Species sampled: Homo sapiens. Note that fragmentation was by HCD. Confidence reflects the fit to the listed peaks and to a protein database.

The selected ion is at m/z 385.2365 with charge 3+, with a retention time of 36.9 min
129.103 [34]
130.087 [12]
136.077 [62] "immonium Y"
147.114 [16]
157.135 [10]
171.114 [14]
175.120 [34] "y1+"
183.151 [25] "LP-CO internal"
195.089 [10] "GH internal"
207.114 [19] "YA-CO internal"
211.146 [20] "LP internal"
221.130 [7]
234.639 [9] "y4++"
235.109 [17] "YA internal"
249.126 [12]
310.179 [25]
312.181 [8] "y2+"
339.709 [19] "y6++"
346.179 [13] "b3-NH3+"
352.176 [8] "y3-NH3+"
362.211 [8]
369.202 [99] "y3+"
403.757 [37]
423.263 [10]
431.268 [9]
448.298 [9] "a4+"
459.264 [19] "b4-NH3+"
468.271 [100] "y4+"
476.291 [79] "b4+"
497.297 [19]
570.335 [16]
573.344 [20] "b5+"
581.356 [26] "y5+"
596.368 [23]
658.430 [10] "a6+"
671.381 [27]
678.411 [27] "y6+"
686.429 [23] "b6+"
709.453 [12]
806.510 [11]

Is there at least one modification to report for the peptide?
Modifications to report: none.

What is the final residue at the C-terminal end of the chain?
Residue: arginine (R).

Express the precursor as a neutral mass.
1152.688 Da, found by subtracting 1.00728 from the m/z and multiplying the difference by 3.

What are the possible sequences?
KYALPLVGHR [high]